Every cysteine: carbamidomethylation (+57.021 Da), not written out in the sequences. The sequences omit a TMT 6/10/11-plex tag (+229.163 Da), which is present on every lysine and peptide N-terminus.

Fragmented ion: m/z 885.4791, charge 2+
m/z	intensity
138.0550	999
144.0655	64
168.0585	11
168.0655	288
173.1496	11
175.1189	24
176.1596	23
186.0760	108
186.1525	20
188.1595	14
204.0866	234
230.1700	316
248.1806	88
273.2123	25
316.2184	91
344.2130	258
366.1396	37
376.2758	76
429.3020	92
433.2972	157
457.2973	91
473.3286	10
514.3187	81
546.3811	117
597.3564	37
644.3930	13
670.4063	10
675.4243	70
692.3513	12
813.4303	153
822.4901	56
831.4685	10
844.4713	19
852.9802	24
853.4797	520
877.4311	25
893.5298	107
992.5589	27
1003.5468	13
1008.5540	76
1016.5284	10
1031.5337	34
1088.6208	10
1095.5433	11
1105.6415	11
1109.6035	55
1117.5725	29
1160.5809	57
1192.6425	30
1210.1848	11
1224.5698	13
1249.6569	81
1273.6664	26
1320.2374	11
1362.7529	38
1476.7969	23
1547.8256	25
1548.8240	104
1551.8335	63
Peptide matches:
1. NLGM[Oxidation]TDAFELGK - confident
Formula: C72[13C]8H130N16[15N]2O24S
Bond coverage: 11 of 11
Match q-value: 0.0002
Organism: Homo sapiens
Order not shown by the fragments: none
Interpreted peaks: 376.2758 -> y_1 +K, 433.2972 -> y_2 +G, 546.3811 -> y_3 +L, 675.4243 -> y_4 +E, 822.4901 -> y_5 +F, 893.5298 -> y_6 +A, 1008.5540 -> y_7 +D, 1109.6035 -> y_8 +T, 344.2130 -> b_1 +N, 457.2973 -> b_2 +L, 514.3187 -> b_3 +G, 877.4311 -> b_6 +M[Oxidation]TD, 1095.5433 -> b_8 +AF, 1224.5698 -> b_9 +E, 1192.6425 -> y_9-CH4SO, 1249.6569 -> y_10-CH4SO, 1362.7529 -> y_11-CH4SO, 597.3564 -> b_4-CH4SO, 813.4303 -> b_6-CH4SO, 1031.5337 -> b_8-CH4SO, 1160.5809 -> b_9-CH4SO, 1273.6664 -> b_10-CH4SO, 316.2184 -> a_1, 429.3020 -> a_2, 853.4797 -> p-CH4SO++, 230.1700 -> whole tag

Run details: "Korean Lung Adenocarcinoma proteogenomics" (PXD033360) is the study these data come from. Organism of origin: Homo sapiens. The protein sample was treated with trypsin for digestion. Mass spectrometer: Q Exactive. Fragmentation method: HCD.